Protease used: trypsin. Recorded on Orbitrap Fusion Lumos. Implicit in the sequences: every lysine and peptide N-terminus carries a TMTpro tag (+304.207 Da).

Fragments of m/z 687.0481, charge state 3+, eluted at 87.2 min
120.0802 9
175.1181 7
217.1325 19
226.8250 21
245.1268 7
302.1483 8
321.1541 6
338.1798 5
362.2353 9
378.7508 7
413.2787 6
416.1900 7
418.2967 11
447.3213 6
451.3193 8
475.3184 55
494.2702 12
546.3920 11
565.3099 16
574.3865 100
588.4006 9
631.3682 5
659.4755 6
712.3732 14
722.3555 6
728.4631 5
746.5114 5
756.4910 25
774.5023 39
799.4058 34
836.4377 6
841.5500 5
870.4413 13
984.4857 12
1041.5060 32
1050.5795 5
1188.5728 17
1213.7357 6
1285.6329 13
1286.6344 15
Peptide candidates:
1. GLVLSPFGNASFAGVYR: very strong
Modifications: only the fixed ones; Intensity explained: 83%; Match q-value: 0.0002; Neutral mass: 2058.122 Da; Order not fixed by the main ion series: L4-S5, G14-V15
Fragment annotation: imm(F) = 120.0802 | y1 = 175.1181 | PF-28 internal = 217.1325 | PF internal = 245.1268 | PFG internal = 302.1483 | y2-17 = 321.1541 | y2 = 338.1798 | b1 = 362.2353 | PFGN internal = 416.1900 | a2 = 447.3213 | b2 = 475.3184 | y4 = 494.2702 | a3 = 546.3920 | y5 = 565.3099 | b3 = 574.3865 | y6 = 712.3732 | a5 = 746.5114 | b5-18 = 756.4910 | b5 = 774.5023 | y7 = 799.4058 | y8 = 870.4413 | y9 = 984.4857 | y10 = 1041.5060 | y11 = 1188.5728 | y12 = 1285.6329 | y12 iso1 = 1286.6344